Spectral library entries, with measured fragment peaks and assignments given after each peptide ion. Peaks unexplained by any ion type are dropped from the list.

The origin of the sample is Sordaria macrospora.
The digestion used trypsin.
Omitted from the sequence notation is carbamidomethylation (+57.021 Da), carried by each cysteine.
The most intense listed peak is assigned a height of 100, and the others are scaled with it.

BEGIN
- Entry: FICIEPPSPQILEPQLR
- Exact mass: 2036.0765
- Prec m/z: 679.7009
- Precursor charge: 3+
"Product m/z","Height","Ion"
"157.097","4","internal PS-CO"
"175.119","12","y_1"
"185.091","3","internal PS"
"195.113","3","internal PP"
"198.123","4","internal PQ-CO"
"215.139","2","internal IE-CO"
"226.118","49","internal PQ"
"233.165","27","a_2"
"243.133","3","internal IE"
"246.127","15","internal IC-CO"
"261.160","7","b_2"
"264.134","6","internal PPS-H2O"
"274.120","13","internal IC"
"282.145","21","internal PPS"
"288.201","2","y_2"
"313.151","2","internal SPQ"
"339.204","10","internal PQI"
"403.163","17","internal CIE"
"421.190","30","b_3"
"496.285","9","y_4-NH3"
"507.255","24","internal PPSPQ"
"513.315","96","y_4"
"534.276","7","b_4"
"620.339","6","internal PPSPQI"
"624.347","3","y_5-H2O"
"635.319","3","a_5"
"642.357","42","y_5"
"663.314","15","b_5"
"755.441","100","y_6"
"760.360","3","b_6"
"868.525","60","y_7"
"944.448","16","b_8"
"979.549","11","y_8-NH3"
"996.574","16","y_8"
"1076.606","13","y_9-NH3"
"1093.636","48","y_9"
"1169.557","4","b_10"
"1180.662","7","y_10"
"1374.772","48","y_12"
END
Confidence: 0.98